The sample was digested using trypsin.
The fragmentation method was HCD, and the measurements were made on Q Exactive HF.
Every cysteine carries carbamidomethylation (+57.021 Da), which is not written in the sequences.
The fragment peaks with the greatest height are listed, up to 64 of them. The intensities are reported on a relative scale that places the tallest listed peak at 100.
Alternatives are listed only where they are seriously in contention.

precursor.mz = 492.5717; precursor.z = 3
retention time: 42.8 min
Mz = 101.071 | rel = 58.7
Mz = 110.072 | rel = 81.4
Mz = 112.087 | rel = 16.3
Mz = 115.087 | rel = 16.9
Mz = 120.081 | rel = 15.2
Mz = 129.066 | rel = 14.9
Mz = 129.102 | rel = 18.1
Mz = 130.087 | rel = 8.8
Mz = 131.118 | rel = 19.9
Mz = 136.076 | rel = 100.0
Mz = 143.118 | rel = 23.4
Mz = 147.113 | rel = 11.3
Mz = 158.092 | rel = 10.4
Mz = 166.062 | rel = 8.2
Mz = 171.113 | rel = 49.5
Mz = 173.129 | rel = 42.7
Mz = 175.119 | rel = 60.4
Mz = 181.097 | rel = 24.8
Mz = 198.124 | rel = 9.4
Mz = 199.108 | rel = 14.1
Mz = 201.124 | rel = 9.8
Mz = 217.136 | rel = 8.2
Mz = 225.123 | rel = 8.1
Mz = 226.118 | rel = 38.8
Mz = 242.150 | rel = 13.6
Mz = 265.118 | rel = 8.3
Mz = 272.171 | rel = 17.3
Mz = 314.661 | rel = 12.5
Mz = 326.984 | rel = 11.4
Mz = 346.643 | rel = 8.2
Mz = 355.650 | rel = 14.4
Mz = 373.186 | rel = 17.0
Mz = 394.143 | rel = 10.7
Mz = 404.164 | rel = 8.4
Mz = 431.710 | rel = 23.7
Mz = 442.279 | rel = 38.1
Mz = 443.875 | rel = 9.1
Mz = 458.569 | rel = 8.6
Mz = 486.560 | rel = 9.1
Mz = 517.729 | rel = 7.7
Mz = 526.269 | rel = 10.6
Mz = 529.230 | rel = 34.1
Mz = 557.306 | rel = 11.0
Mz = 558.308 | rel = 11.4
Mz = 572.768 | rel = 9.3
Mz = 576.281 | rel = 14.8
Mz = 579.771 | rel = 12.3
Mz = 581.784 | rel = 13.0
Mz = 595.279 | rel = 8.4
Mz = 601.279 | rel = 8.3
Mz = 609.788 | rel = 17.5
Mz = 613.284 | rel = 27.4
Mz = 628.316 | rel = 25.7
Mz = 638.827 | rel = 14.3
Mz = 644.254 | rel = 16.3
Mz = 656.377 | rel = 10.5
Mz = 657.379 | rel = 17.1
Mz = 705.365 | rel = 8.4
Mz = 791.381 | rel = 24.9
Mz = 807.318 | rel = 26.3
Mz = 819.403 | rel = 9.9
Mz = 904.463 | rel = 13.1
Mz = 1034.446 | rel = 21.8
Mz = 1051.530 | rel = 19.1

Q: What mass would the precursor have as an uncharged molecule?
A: The m/z less the proton mass (1.00728), all multiplied by 3, is 1474.693 Da.

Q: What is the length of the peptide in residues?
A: It has 13 residues.

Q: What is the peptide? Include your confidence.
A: {"IQSIGGIYDGHCR": "99%"}

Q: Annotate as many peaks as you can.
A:
ion	m/z
y1	175.12
y4	529.23
y4 2+	265.12
y5	644.25
y6	807.32
y6 2+	404.16
y9	1034.45
y9 2+	517.73
b2	242.15
y1-NH3	158.09
b2-NH3	225.12
Imm-Q	101.07
Imm-H	110.07
Imm-R-NH3	112.09
Imm-Y	136.08

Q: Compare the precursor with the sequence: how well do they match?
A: From the calculated m/z, 492.5735, an error of -3.7 ppm follows.

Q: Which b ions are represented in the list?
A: b2.

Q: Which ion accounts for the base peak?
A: m/z 136.076 = Imm-Y; the immonium ion of tyrosine.

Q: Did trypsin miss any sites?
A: No, none.